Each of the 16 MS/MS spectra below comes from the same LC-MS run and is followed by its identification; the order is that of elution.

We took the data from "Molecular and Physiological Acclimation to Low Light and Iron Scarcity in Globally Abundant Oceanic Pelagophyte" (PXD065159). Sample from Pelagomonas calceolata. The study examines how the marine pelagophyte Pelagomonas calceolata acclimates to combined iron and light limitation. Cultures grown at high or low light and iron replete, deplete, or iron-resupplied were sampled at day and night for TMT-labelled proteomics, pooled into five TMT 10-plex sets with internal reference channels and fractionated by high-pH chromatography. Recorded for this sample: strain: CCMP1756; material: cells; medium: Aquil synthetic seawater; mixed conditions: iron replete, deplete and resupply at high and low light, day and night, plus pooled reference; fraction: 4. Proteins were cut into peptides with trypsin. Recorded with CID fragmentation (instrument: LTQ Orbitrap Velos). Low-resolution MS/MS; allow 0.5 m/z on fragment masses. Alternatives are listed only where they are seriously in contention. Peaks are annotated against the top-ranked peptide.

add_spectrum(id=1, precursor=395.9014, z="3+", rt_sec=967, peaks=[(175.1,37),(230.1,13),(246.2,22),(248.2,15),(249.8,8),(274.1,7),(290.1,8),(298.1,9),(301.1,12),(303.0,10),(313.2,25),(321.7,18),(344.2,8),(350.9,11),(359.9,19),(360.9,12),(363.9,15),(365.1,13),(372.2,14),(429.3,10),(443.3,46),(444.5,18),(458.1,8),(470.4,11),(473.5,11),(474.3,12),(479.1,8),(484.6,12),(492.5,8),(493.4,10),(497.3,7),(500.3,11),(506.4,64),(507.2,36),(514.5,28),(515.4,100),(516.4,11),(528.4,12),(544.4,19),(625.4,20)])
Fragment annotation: y1+ = 175.1; y2+ = 290.1; b1+ = 301.1; b4+ = 544.4; b8++ = 506.4; b8-H2O++ = 497.3; a2+ = 344.2; y5++ or b5++ = 321.7; b2+ or y6++ = 372.2; b3+ or y8++ = 443.3
Possible peptides:
- [+229.1629]-AAATPVRDR	99%

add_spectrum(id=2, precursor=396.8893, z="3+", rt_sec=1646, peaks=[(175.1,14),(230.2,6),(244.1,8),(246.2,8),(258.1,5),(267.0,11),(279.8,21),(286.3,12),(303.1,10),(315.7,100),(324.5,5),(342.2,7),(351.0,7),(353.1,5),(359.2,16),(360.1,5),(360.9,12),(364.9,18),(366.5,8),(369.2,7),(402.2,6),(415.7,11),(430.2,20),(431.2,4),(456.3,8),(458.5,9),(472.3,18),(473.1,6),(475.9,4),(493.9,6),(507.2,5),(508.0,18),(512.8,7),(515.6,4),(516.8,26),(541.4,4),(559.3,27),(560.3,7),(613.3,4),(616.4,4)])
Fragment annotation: y1+ = 175.1; y2+ = 246.2; y4++ = 258.1; y5++ = 315.7; b3+ = 559.3; b6++ = 472.3; b7++ = 508.0; y3+ or b1+ = 359.2; y7++ or b5++ = 415.7; b3+ 13C = 560.3
Possible peptides:
- [+229.1629]-EEADRLAR	98%

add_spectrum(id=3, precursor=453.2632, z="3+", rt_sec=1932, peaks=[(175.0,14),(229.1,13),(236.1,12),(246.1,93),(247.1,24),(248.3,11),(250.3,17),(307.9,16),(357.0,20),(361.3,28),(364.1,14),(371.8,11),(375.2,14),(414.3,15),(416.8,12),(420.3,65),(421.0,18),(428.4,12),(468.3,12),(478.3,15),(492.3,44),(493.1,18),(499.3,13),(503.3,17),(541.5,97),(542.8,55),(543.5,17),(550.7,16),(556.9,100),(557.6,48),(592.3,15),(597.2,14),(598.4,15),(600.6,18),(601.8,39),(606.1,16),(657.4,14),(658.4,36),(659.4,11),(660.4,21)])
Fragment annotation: y1+ = 175.0; y2+ = 246.1; y3+ = 375.2; y4+ = 503.3; b3++ = 307.9; b4++ = 371.8; b6++ = 492.3; b7++ = 556.9; b8++ = 592.3; y2-NH3+ = 229.1; b2-NH3+ = 468.3; b5++ or y7-H2O++ = 428.4
Possible peptides:
- [+229.1629]-RVEQLQEAR	99%

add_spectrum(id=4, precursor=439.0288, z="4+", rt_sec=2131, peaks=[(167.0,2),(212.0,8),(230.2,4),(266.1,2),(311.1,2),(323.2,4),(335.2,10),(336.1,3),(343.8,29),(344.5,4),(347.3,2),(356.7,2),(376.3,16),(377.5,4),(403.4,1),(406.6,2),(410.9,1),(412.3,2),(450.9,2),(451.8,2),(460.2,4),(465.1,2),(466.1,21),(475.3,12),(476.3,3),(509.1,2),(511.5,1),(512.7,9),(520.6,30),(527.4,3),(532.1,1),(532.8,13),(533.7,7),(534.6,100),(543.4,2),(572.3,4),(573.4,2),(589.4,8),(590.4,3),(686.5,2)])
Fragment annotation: y1+ = 376.3; y2+ = 475.3; y3+ = 589.4; y4+ = 686.5; y4++ = 343.8; y5++ = 412.3; b2+ = 460.2; b4++ = 466.1; b5++ = 534.6; y3-NH3+ = 572.3; y4-NH3++ or y4-H2O++ = 335.2; y1+ 13C = 377.5; y2+ 13C = 476.3; y3+ 13C = 590.4
Possible peptides:
- [+229.1629]-TEIK[+229.1629]HPNVK[+229.1629]	99%

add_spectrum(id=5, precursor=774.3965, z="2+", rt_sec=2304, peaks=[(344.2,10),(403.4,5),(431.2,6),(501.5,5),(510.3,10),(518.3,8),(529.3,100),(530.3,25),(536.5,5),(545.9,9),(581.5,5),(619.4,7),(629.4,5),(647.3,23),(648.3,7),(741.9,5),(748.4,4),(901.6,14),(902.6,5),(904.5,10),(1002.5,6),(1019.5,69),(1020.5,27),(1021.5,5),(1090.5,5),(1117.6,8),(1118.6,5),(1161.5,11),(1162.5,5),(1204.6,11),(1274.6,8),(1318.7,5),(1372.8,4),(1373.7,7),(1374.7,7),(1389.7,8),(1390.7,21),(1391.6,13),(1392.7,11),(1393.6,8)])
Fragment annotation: y5+ = 529.3; y8+ = 901.6; y10+ = 1117.6; y11+ = 1204.6; b1+ = 344.2; b2+ = 431.2; b3+ = 518.3; b4+ = 647.3; b6+ = 904.5; b7+ = 1019.5; b8+ = 1090.5; b9+ = 1161.5; b10+ = 1274.6; b11+ = 1373.7; b4-H2O+ = 629.4; b7-NH3+ = 1002.5; a2+ = 403.4; a4+ = 619.4; a5+ = 748.4; y5+ 13C = 530.3; b4+ 13C = 648.3; y8+ 13C = 902.6; b7+ 13C = 1020.5; y10+ 13C = 1118.6; b9+ 13C = 1162.5; b11+ 13C = 1374.7
Possible peptides:
- [+229.1629]-NSSEEQDAALVR	99%

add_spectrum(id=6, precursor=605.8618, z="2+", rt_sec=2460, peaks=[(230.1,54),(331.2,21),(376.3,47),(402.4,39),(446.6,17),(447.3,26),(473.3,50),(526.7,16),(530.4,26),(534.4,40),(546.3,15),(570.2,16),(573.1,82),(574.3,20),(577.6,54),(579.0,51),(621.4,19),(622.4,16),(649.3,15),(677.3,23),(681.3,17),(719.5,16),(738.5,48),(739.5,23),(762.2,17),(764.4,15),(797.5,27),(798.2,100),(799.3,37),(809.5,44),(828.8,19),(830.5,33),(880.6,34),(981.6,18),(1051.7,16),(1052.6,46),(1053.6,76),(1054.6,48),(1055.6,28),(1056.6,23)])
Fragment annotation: y1+ = 376.3; y2+ = 447.3; y3+ = 534.4; y4+ = 681.3; y5+ = 738.5; y6+ = 809.5; y7+ = 880.6; b1+ = 331.2; b2+ = 402.4; b3+ = 473.3; b4+ = 530.4; b5+ = 677.3; b6+ = 764.4; y5+ 13C = 739.5
Possible peptides:
- [+229.1629]-TAAGFSAK[+229.1629]	99%

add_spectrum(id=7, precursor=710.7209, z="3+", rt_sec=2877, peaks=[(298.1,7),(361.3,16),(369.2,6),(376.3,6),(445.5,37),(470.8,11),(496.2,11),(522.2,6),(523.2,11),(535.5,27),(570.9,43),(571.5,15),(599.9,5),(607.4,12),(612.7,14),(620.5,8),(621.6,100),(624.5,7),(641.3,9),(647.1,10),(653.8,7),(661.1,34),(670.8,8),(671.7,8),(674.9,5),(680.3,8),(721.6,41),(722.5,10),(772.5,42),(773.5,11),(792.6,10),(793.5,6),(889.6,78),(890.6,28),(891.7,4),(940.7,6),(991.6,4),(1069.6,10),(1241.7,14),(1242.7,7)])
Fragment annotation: y1+ = 376.3; y3+ = 624.5; y4+ = 721.6; y4++ = 361.3; y5+ = 792.6; y6+ = 889.6; y6++ = 445.5; y7++ = 496.2; y11++ = 680.3; b6+ = 772.5; b8+ = 940.7; b8++ = 470.8; b9+ = 1069.6; b9++ = 535.5; b10++ = 570.9; b11+ = 1241.7; b11++ = 621.6; y3-NH3+ = 607.4; b11-H2O++ = 612.7; b12-H2O++ = 661.1; y2+ or y8-NH3++ = 523.2; y4+ 13C = 722.5; b6+ 13C = 773.5; y5+ 13C = 793.5; y6+ 13C = 890.6; b11+ 13C = 1242.7
Possible peptides:
- [+229.1629]-AEAAEAPAEATPAPTFK[+229.1629]	99%

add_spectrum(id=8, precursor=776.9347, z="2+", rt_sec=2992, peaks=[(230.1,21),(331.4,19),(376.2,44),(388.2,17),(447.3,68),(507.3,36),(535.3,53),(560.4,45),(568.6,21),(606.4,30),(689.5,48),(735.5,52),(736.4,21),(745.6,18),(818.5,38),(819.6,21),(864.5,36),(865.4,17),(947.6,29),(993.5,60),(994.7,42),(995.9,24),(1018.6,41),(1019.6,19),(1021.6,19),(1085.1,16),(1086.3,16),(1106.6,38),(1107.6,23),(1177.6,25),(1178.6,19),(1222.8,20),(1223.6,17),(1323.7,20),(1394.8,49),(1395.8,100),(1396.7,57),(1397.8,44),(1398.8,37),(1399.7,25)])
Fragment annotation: y1+ = 376.2; y2+ = 447.3; y3+ = 560.4; y4+ = 689.5; y5+ = 818.5; y6+ = 947.6; y7+ = 1018.6; y9+ = 1222.8; b1+ = 331.4; b2+ = 388.2; b3+ = 535.3; b4+ = 606.4; b5+ = 735.5; b6+ = 864.5; b7+ = 993.5; b8+ = 1106.6; b9+ = 1177.6; a3+ = 507.3; b5+ 13C = 736.4; y5+ 13C = 819.6; b6+ 13C = 865.4; y7+ 13C = 1019.6; b8+ 13C = 1107.6; b9+ 13C = 1178.6; y9+ 13C = 1223.6
Possible peptides:
- [+229.1629]-TGFAEEEIAK[+229.1629]	99%

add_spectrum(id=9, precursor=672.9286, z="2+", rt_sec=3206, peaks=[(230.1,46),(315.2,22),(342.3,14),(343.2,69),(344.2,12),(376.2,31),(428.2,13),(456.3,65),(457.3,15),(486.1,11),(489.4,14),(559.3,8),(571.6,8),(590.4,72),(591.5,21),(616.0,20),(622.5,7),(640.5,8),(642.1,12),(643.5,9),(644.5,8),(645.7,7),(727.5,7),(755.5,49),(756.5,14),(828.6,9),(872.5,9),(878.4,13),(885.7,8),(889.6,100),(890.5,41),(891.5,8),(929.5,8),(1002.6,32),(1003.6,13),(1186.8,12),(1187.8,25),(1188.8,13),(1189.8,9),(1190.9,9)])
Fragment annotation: y1+ = 376.2; y2+ = 489.4; y3+ = 590.4; y6+ = 889.6; y7+ = 1002.6; b1+ = 343.2; b2+ = 456.3; b4+ = 640.5; b5+ = 755.5; y6-NH3+ = 872.5; b4-H2O+ = 622.5; a1+ = 315.2; a2+ = 428.2; a5+ = 727.5; b2+ 13C = 457.3; y3+ 13C = 591.5; b5+ 13C = 756.5; y6+ 13C = 890.5; y7+ 13C = 1003.6
Possible peptides:
- [+229.1629]-ILPSDTIK[+229.1629]	99%

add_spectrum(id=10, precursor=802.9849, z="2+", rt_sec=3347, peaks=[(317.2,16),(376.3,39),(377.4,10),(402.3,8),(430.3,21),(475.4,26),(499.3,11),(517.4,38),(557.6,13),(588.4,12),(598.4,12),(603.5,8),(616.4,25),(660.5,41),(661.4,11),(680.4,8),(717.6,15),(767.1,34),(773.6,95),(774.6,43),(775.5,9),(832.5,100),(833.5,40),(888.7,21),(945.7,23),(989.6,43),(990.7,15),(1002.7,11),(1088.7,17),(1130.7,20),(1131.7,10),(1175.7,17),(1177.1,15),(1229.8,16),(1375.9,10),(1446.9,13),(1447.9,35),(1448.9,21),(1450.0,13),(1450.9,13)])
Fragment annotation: y1+ = 376.3; y2+ = 475.4; y3+ = 603.5; y4+ = 660.5; y5+ = 773.6; y6+ = 888.7; y7+ = 989.6; y8+ = 1088.7; y9+ = 1175.7; b1+ = 317.2; b2+ = 430.3; b3+ = 517.4; b4+ = 616.4; b5+ = 717.6; b6+ = 832.5; b7+ = 945.7; b8+ = 1002.7; b9+ = 1130.7; b10+ = 1229.8; b3-H2O+ = 499.3; b4-H2O+ = 598.4; a2+ = 402.3; a4+ or y9++ = 588.4; y1+ 13C = 377.4; y4+ 13C = 661.4; y5+ 13C = 774.6; b6+ 13C = 833.5; y7+ 13C = 990.7; b9+ 13C = 1131.7
Possible peptides:
- [+229.1629]-SLSVTDLGQVK[+229.1629]	99%

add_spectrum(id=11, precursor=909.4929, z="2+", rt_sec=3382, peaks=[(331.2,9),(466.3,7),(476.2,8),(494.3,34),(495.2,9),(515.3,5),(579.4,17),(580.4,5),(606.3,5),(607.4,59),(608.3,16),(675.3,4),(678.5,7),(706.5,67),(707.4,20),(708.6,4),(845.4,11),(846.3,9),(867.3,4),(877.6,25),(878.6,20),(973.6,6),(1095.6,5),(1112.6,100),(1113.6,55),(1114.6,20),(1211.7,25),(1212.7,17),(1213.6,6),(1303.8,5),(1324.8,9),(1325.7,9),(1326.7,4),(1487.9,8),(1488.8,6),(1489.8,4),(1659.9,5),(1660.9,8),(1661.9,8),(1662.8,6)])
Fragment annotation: y4+ = 515.3; y5+ = 675.3; y7+ = 845.4; y10+ = 1112.6; y11+ = 1211.7; y11++ = 606.3; y12+ = 1324.8; y13+ = 1487.9; b1+ = 331.2; b2+ = 494.3; b3+ = 607.4; b4+ = 706.5; b7+ = 973.6; b10+ = 1303.8; y10-NH3+ = 1095.6; b2-H2O+ = 476.2; a2+ = 466.3; a3+ = 579.4; a4+ = 678.5; b2+ 13C = 495.2; b3+ 13C = 608.3; b4+ 13C = 707.4; y10+ 13C = 1113.6; y11+ 13C = 1212.7; y12+ 13C = 1325.7; y13+ 13C = 1488.8
Possible peptides:
- [+229.1629]-TYIVPVAGIC[+57.0215]PENR	99%

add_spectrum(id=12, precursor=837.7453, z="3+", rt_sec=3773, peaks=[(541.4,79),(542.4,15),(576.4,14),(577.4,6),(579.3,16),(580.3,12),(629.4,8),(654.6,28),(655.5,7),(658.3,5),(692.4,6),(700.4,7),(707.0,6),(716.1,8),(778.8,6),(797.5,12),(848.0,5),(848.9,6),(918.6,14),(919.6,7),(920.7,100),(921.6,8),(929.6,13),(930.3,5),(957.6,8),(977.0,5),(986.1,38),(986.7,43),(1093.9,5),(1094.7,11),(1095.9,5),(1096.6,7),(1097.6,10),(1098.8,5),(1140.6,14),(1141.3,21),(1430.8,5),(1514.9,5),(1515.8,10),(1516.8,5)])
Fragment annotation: y5+ = 541.4; y6+ = 654.6; y8+ = 918.6; b4+ = 629.4; b5+ = 700.4; b7+ = 957.6; b11++ = 658.3; b12+ = 1430.8; b12++ = 716.1; b13++ = 797.5; b14++ = 848.0; b16++ = 986.1; b19++ = 1140.6; b12-H2O++ = 707.0; b15-H2O++ = 920.7; b16-H2O++ = 977.0; b15++ or a7+ = 929.6; y5+ 13C = 542.4; y6+ 13C = 655.5; y8+ 13C = 919.6
Possible peptides:
- [+229.1629]-NLGDAQEGDDADYTYIPLVGR	90%

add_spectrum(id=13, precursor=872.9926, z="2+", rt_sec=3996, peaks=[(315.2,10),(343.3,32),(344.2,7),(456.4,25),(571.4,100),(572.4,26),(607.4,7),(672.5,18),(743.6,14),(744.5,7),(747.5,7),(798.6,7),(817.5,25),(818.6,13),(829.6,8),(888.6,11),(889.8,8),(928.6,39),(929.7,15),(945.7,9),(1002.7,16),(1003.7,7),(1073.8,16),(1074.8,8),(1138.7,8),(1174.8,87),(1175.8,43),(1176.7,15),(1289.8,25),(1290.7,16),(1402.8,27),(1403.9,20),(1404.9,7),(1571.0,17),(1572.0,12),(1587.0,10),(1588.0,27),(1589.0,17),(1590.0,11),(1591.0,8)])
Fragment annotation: y5+ = 607.4; y7+ = 817.5; y8+ = 888.6; y9+ = 1002.7; y10+ = 1073.8; y11+ = 1174.8; y12+ = 1289.8; y13+ = 1402.8; b1+ = 343.3; b2+ = 456.4; b3+ = 571.4; b4+ = 672.5; b5+ = 743.6; b7+ = 928.6; b9+ = 1138.7; b13+ = 1571.0; a1+ = 315.2; a6+ = 829.6; b3+ 13C = 572.4; b5+ 13C = 744.5; y7+ 13C = 818.6; b7+ 13C = 929.7; y9+ 13C = 1003.7; y10+ 13C = 1074.8; y11+ 13C = 1175.8; y12+ 13C = 1290.7; y13+ 13C = 1403.9; b13+ 13C = 1572.0
Possible peptides:
- [+229.1629]-LIDTANAPIFGIDR	99%

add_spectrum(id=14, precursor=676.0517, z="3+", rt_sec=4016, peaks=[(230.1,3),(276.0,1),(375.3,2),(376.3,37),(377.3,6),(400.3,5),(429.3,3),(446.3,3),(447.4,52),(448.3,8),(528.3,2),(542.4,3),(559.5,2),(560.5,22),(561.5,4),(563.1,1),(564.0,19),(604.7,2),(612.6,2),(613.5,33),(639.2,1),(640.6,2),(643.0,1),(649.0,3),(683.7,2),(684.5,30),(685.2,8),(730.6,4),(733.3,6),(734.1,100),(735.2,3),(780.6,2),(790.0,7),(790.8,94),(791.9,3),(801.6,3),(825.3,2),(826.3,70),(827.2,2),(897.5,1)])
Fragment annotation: y1+ = 376.3; y2+ = 447.4; y3+ = 560.5; y5+ = 730.6; y6+ = 801.6; b2+ = 400.3; b9++ = 564.0; b10++ = 613.5; b11++ = 649.0; b12++ = 684.5; b13++ = 734.1; b14++ = 790.8; b15++ = 826.3; y2-H2O+ = 429.3; y3-H2O+ = 542.4; y1+ 13C = 377.3; y2+ 13C = 448.3; y3+ 13C = 561.5
Possible peptides:
- [+229.1629]-AVPPDAC[+57.0215]DAVAAVLAK[+229.1629]	90%

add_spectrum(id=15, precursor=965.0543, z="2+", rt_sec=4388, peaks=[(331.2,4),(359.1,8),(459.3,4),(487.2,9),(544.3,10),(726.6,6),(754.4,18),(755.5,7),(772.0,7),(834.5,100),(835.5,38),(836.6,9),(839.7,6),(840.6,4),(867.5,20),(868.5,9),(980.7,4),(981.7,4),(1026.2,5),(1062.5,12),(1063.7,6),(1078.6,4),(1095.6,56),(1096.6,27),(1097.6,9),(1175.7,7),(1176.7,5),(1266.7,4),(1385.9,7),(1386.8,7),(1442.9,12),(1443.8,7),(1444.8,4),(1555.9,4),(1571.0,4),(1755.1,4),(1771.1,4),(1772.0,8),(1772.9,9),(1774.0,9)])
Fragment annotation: y7+ = 834.5; y9+ = 1062.5; y10+ = 1175.7; y12+ = 1385.9; y13+ = 1442.9; y14+ = 1571.0; b1+ = 359.1; b2+ = 487.2; b3+ = 544.3; b5+ = 754.4; b6+ = 867.5; b7+ = 980.7; b8+ = 1095.6; b14+ = 1755.1; b8-NH3+ = 1078.6; a1+ = 331.2; a2+ = 459.3; b5+ 13C = 755.5; y7+ 13C = 835.5; b6+ 13C = 868.5; y9+ 13C = 1063.7; b8+ 13C = 1096.6; y10+ 13C = 1176.7; y12+ 13C = 1386.8; y13+ 13C = 1443.8
Possible peptides:
- [+229.1629]-EQGPLLLDGLNYLVR	99%

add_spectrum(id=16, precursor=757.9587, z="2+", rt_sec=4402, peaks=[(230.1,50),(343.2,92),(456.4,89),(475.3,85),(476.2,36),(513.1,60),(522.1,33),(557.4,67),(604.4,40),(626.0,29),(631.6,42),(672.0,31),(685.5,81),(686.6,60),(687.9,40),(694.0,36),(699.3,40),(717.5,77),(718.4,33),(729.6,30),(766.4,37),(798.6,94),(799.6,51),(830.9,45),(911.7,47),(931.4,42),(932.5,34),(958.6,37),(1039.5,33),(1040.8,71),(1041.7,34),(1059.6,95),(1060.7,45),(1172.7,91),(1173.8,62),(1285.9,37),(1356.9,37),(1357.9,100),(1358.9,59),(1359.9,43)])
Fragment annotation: y5+ = 475.3; y6+ = 604.4; y7+ = 717.5; y9+ = 958.6; y10+ = 1059.6; y11+ = 1172.7; b1+ = 343.2; b2+ = 456.4; b3+ = 557.4; b4+ = 685.5; b5+ = 798.6; b6+ = 911.7; b7+ = 1040.8; y5+ 13C = 476.2; y7+ 13C = 718.4; b5+ 13C = 799.6; b7+ 13C = 1041.7; y10+ 13C = 1060.7; y11+ 13C = 1173.8
Possible peptides:
- [+229.1629]-LLTQLLESAAAR	99%